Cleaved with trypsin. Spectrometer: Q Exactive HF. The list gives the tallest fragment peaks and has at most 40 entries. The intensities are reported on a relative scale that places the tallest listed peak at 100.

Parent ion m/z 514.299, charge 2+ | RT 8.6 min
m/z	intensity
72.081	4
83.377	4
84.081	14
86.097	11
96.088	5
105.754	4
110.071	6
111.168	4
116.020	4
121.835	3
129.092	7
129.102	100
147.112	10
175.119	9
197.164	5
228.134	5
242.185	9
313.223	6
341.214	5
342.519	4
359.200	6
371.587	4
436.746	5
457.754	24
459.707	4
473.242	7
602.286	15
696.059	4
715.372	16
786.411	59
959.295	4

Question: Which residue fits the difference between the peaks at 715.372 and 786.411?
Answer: For a gap of 71.039, the match is alanine (A), with residue mass 71.037.

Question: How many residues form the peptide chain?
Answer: Peptide length = 9 residues.

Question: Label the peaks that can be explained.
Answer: 84.081 [immonium K-NH3], 86.097 [immonium L/I], 175.119 [y1], 242.185 [b2], 313.223 [b3], 359.200 [y3], 457.754 [y8 2+], 473.242 [y4], 602.286 [y5], 715.372 [y6], 786.411 [y7]

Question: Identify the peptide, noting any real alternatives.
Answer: IKAIENPSR
Match confidence: 99%

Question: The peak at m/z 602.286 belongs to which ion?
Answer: The peak at m/z 602.286 is y5: the last 5 residues (ENPSR), charge 1+.

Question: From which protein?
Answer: Oxidoreductase molybdopterin-binding domain-containing protein (ASPBRDRAFT_173972, A0A1L9UNY7), residues 363 to 371.

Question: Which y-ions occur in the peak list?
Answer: y1, y3, y4, y5, y6, y7 and y8.